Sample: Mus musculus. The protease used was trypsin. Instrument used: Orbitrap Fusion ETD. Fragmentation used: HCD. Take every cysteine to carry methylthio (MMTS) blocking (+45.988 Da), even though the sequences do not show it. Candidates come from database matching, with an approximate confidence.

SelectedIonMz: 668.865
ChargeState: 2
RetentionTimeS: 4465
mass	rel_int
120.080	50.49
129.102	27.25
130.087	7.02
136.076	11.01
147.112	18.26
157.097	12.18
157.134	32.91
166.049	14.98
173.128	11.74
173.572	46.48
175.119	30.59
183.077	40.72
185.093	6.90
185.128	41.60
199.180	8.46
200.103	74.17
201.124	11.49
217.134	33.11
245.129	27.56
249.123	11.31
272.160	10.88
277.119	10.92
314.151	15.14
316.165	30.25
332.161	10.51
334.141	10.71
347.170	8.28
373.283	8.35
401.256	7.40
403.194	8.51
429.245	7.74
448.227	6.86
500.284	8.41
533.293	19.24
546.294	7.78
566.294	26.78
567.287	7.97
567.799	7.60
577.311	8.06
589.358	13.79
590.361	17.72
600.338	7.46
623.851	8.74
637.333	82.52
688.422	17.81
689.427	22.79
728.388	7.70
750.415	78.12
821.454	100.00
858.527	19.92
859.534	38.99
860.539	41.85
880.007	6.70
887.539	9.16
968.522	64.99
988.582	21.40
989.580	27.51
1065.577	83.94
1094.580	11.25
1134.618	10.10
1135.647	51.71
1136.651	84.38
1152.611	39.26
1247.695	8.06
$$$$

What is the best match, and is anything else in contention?
ALSPFAIAYLDR - 0.99

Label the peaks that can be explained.
120.080 immonium F; 136.076 immonium Y; 157.097 int(SP-CO); 157.134 a2; 173.128 int(LS-CO); 175.119 y1; 185.093 int(SP); 185.128 b2; 201.124 int(LS); 217.134 int(PF-CO); 245.129 int(PF); 272.160 b3; 314.151 int(SPF-H2O); 316.165 int(PFA); 332.161 int(SPF); 533.293 y9(2+); 566.294 y4; 567.799 y10-H2O(2+); 637.333 y5; 750.415 y6; 821.454 y7; 968.522 y8; 1065.577 y9; 1152.611 y10; 1247.695 y11-H2O

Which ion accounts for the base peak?
The ion at m/z 821.454 is y7, corresponding to the last 7 residues (AIAYLDR), charge 1+.

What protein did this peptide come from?
Transmembrane protein 214 (Tmem214, Q8BM55), residues 289 to 300.